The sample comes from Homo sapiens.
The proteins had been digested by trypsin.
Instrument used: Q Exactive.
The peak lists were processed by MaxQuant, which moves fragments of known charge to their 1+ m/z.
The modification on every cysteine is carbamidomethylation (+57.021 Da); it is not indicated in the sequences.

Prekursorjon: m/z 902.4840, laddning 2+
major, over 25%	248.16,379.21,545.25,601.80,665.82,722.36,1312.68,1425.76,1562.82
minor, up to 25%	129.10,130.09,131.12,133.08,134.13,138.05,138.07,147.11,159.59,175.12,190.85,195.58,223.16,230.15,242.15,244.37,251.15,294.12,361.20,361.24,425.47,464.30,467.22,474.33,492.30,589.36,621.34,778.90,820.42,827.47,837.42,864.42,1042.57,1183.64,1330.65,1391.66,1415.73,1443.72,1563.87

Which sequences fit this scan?
LQHLENELTHDIITK
Assignment confidence: 0.99
Other possibilities: n/a

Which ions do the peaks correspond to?
129.10 is y1-H2O+, 130.09 is y1-NH3+, 147.11 is y1+, 223.16 is internal HL-CO, 230.15 is y2-H2O+, 242.15 is b2+, 248.16 is y2+, 251.15 is internal HL, 361.20 is b3-H2O+, 361.24 is y3+, 379.21 is b3+, 464.30 is a4+, 467.22 is internal LTHD, 474.33 is y4+, 492.30 is b4+, 589.36 is y5+, 621.34 is b5+, 665.82 is b11++, 722.36 is b12++, 778.90 is b13++, 820.42 is b14-H2O++, 827.47 is y7+, 837.42 is y14-NH3++, 864.42 is b7+, 1183.64 is y10+, 1312.68 is y11+, 1330.65 is b11+, 1415.73 is a12+, 1425.76 is y12+, 1443.72 is b12+, 1562.82 is y13+

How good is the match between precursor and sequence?
Computed m/z 902.4836, giving +0.4 ppm error.

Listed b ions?
b2, b3, b4, b5, b7, b11, b12 and b13.